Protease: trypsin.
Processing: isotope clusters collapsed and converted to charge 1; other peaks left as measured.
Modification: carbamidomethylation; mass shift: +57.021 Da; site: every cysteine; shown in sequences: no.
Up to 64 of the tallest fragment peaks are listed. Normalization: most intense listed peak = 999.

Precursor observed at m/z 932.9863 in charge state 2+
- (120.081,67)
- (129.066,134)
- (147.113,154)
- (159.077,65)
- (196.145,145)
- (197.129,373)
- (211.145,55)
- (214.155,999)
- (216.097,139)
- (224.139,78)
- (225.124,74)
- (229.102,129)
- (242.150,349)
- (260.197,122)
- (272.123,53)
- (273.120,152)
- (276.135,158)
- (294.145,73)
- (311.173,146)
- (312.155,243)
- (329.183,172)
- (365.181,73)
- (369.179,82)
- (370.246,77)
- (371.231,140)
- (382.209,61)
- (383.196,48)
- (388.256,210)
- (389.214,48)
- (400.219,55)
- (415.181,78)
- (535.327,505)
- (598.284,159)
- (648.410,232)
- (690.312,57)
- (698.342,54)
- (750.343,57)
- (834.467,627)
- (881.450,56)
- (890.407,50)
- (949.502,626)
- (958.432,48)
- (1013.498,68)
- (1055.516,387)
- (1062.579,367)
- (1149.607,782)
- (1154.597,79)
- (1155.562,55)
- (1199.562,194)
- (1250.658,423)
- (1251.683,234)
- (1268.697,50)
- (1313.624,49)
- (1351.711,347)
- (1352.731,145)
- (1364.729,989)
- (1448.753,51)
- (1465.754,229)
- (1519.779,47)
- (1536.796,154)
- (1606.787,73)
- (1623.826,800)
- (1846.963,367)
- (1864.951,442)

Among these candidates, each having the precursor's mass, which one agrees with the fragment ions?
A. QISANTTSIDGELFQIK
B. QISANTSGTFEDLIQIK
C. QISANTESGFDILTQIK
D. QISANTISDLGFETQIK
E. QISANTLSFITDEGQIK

Best fit: A

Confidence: firm
Labelled peaks:
120.081: immonium F
147.113: y_1
159.077: internal SA
214.155: a_2
216.097: internal NT
224.139: b_2-H2O
225.124: b_2-NH3
242.150: b_2
260.197: y_2
273.120: internal SAN
276.135: internal FQ
311.173: b_3-H2O
312.155: b_3-NH3
329.183: b_3
370.246: y_3-H2O
371.231: y_3-NH3
382.209: b_4-H2O
383.196: b_4-NH3
388.256: y_3
400.219: b_4
415.181: internal IDGE
535.327: y_4
598.284: b_6-NH3
648.410: y_5
698.342: b_7-H2O
834.467: y_7
949.502: y_8
1013.498: b_10-H2O
1062.579: y_9
1149.607: y_10
1199.562: b_12-H2O
1250.658: y_11
1313.624: b_13-NH3
1351.711: y_12
1465.754: y_13
1519.779: y_14-NH3
1536.796: y_14
1606.787: y_15-NH3
1623.826: y_15